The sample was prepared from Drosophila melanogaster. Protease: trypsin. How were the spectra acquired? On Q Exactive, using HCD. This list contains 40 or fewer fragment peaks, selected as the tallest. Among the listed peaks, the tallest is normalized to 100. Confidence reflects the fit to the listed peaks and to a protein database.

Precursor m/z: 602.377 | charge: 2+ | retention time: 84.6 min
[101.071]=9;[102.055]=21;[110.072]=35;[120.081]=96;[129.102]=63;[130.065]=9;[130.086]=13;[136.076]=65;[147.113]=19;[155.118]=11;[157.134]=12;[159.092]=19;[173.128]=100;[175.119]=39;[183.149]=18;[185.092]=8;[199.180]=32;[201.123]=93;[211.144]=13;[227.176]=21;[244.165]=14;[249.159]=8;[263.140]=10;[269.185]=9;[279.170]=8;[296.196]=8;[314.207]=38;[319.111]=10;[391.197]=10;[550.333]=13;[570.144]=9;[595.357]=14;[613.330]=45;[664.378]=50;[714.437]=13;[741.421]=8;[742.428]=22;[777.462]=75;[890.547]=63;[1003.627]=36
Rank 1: SLLLLNYLVR, probability 0.99
Mods: none; Protein match: Liquid facets-Related, isoform D (lqfR, Q8IN05); Residues: 86-95; Taxon: Drosophila melanogaster; Order taken from the database: S1-L2, Y7-V9
Fragment ions:
| m/z | ion |
|---|---|
| 136.08 | immonium Y |
| 173.13 | a2 |
| 175.12 | y1 |
| 199.18 | int LL-CO |
| 201.12 | b2 |
| 227.18 | int LL |
| 296.20 | b3-H2O |
| 314.21 | b3 |
| 391.20 | int LNY |
| 550.33 | y4 |
| 664.38 | y5 |
| 777.46 | y6 |
| 890.55 | y7 |
| 1003.63 | y8 |